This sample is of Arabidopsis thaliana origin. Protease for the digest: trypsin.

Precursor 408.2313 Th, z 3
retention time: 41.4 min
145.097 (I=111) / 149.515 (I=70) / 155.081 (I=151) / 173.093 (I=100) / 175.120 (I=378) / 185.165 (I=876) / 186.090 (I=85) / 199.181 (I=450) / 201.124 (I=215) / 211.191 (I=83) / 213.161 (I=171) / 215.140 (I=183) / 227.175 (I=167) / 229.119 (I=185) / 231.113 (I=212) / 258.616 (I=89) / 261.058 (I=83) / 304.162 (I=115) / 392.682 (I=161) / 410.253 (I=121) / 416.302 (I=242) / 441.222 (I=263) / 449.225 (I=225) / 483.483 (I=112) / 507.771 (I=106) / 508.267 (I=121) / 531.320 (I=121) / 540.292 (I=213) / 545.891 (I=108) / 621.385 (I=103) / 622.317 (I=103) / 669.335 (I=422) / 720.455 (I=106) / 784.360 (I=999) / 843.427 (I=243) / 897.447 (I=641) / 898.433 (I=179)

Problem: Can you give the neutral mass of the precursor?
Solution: In daltons, 1221.672, from (m/z − 1.00728) × 3.

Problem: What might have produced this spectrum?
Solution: VIILDEVHER (prob. 99%)

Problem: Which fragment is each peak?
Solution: [(175.120, "y1"), (185.165, "a2"), (199.181, "internal II-CO"), (201.124, "internal LD-CO"), (213.161, "b2"), (227.175, "internal II"), (229.119, "internal LD"), (304.162, "y2"), (392.682, "y6(2+)"), (441.222, "y3"), (449.225, "y7(2+)"), (540.292, "y4"), (669.335, "y5"), (784.360, "y6"), (897.447, "y7")]

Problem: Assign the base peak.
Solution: The signal at m/z 784.360 is annotated y6: the last 6 residues (DEVHER), charge 1+.

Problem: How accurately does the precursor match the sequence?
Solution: Error +0.3 ppm vs. calculated m/z 408.2312.

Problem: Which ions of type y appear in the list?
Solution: y1, y2, y3, y4, y5, y6 and y7.